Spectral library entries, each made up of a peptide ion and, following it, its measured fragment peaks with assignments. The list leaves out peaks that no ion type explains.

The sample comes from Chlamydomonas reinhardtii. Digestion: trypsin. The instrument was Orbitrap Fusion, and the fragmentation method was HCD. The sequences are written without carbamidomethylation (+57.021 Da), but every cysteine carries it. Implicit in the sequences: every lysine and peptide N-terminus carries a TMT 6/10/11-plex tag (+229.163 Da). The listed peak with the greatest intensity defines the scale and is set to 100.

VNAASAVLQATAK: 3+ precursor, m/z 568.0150
743.427 [100] = b6
842.495 [93] = b7
548.362 [67] = y3
619.399 [61] = y4
447.314 [39] = y2
376.276 [38] = y1
747.458 [33] = y5
654.379 [25] = b5-H2O
955.580 [25] = b8
672.390 [24] = b5
730.436 [17] = y5-NH3
860.543 [13] = y6
230.170 [12] = whole tag
242.150 [12] = LQ internal
585.357 [12] = b4
601.388 [11] = y4-H2O
725.414 [9] = b6-H2O
729.448 [8] = y5-H2O
365.226 [7] = y5-H2O²⁺
514.320 [7] = b3
814.502 [5] = a7
507.317 [3] = y8-NH3²⁺
530.355 [3] = y3-H2O
200.104 [3] = QA internal
443.281 [2] = b2
313.187 [2] = LQA internal
101.070 [2] = Imm-Q
329.240 [2] = b1
1083.645 [2] = b9
213.160 [2] = VL internal
172.107 [2] = QA-CO internal
155.081 [2] = AT-H2O internal
341.218 [2] = VLQ internal
274.684 [1] = y3²⁺
173.092 [1] = AT internal
145.097 [1] = AT-CO internal
185.165 [1] = VL-CO internal
Confidence: confident, 99%

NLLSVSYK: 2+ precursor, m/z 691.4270
812.474 [100] = y5
626.375 [81] = y3
925.558 [76] = y6
457.298 [69] = b2
570.383 [61] = b3
230.170 [59] = whole tag
344.213 [56] = b1
682.918 [52] = prec-NH3²⁺
657.417 [49] = b4
376.277 [36] = y1
1038.643 [33] = y7
756.484 [32] = b5
725.441 [31] = y4
539.340 [27] = y2
843.513 [26] = b6
429.304 [26] = a2
682.421 [23] = prec-H2O²⁺
738.474 [16] = b5-H2O
316.219 [10] = a1
1006.578 [10] = b7
988.565 [10] = b7-H2O
640.390 [9] = b4-NH3
728.489 [9] = a5
639.405 [9] = b4-H2O
542.390 [8] = a3
629.419 [4] = a4
825.510 [4] = b6-H2O
794.456 [4] = y5-H2O
136.076 [4] = Imm-Y
Confidence: confident, 99%